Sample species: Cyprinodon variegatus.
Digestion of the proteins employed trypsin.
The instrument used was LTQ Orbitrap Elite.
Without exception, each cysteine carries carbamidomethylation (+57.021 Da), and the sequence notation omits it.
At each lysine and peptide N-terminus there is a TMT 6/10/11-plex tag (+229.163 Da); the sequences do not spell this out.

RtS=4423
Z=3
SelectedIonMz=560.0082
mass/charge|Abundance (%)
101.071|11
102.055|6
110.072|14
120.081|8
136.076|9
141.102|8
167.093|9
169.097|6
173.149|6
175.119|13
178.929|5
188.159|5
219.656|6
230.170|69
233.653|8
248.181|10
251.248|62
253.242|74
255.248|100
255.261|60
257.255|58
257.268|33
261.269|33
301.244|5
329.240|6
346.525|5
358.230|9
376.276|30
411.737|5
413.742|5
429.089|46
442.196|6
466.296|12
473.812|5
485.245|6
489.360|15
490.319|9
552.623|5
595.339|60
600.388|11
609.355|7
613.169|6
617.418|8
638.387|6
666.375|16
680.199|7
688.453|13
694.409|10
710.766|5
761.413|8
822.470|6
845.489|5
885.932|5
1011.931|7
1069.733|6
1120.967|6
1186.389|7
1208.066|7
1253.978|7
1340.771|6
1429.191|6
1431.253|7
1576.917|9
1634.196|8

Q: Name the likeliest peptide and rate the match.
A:
- VHEVQAPAQLK 0.99

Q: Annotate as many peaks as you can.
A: 101.071 [immonium Q], 102.055 [immonium E], 110.072 [immonium H], 230.170 [cleaved tag], 233.653 [b2^2+], 301.244 [a1], 329.240 [b1], 376.276 [y1], 411.737 [b5^2+], 466.296 [b2], 489.360 [y2], 595.339 [b3], 600.388 [y3-NH3], 617.418 [y3], 688.453 [y4], 694.409 [b4], 822.470 [b5]

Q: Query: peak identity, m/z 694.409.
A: m/z 694.409 is assigned as b4, that is, the first 4 residues (VHEV), charge 1+.